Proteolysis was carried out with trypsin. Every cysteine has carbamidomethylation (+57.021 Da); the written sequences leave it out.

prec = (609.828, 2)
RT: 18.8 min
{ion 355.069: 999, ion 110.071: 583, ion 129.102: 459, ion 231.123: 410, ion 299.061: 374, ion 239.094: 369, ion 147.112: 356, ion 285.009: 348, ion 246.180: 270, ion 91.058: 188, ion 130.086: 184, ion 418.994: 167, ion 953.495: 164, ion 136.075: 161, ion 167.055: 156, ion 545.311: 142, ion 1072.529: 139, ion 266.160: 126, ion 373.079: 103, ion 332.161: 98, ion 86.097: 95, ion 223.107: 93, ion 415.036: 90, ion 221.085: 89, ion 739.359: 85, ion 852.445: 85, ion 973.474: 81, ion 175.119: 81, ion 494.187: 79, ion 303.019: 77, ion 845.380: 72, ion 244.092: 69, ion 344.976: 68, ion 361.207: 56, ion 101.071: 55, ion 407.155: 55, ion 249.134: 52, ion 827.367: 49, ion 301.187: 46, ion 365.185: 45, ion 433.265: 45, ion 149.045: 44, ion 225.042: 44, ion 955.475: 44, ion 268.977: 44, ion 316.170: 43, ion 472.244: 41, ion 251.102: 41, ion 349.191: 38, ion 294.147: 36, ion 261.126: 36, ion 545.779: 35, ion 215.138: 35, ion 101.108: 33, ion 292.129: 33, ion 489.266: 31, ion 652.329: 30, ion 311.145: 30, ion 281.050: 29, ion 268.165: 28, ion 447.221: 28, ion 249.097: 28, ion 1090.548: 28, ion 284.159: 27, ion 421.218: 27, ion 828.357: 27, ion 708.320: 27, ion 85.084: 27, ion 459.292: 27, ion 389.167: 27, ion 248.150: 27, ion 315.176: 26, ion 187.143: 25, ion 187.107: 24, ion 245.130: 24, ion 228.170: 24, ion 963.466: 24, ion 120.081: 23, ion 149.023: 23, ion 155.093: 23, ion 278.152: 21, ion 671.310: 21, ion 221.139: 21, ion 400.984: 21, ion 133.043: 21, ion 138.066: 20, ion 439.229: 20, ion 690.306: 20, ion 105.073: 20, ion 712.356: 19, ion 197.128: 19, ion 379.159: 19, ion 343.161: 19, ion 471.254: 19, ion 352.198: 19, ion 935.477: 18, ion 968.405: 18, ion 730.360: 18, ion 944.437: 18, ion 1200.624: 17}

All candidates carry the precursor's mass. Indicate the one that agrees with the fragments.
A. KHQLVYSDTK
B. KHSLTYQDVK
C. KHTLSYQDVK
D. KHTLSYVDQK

The answer is C. b and y ions matched: 7 for A, 11 for B, 13 for C and 10 for D.

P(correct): 99%
Explained peaks: 86.097: imm L/I, 101.071: imm Q, 101.108: a1, 110.071: imm H, 129.102: y1-H2O, 130.086: y1-NH3, 136.075: imm Y, 147.112: y1, 228.170: y2-H2O, 246.180: y2, 248.150: b2-H2O, 249.134: b2-NH3, 266.160: b2, 343.161: internal QDV, 352.198: internal HTL, 361.207: y3, 379.159: internal SYQ, 407.155: internal YQD, 421.218: b7-NH3++, 439.229: internal HTLS, 471.254: y4-H2O, 472.244: y4-NH3, 489.266: y4, 494.187: internal SYQD, 545.779: y9++, 652.329: y5, 739.359: y6, 852.445: y7, 935.477: y8-H2O, 953.495: y8, 973.474: b8, 1072.529: b9, 1090.548: y9